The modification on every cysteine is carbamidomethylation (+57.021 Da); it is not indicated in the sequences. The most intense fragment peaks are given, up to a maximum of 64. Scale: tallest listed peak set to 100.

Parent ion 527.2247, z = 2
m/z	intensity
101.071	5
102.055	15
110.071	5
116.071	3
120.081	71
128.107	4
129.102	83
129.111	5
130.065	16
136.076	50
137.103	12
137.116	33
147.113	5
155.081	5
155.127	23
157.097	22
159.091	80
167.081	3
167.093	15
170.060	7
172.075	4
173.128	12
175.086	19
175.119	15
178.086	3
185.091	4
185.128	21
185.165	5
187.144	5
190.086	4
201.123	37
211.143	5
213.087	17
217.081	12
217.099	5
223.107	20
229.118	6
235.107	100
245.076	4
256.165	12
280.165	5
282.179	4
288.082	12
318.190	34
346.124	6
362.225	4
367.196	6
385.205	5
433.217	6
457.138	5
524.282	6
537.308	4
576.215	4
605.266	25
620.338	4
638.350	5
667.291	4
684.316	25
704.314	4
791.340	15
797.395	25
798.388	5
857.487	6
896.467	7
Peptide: DFWGDDYK[Label:13C(6)15N(2)] 0.70
Explained peaks: 120.081 imm F; 136.076 imm Y; 137.116 y1-H2O; 155.127 y1; 159.091 imm W; 235.107 a2; 288.082 int GDD; 318.190 y2; 433.217 y3; 605.266 y5; 791.340 y6

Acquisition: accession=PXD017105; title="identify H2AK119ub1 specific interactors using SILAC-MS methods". Organism(s): Homo sapiens. Conditions of this sample: strain: HEK293T; material: nuclear extract pull-down; extract: mononucleosome pull-down, in-gel digest; bait: H2AK119ub1 mononucleosome and unmodified H2A mononucleosome mixed. Protease used: trypsin. Fragmentation was carried out by HCD, with Q Exactive as the instrument.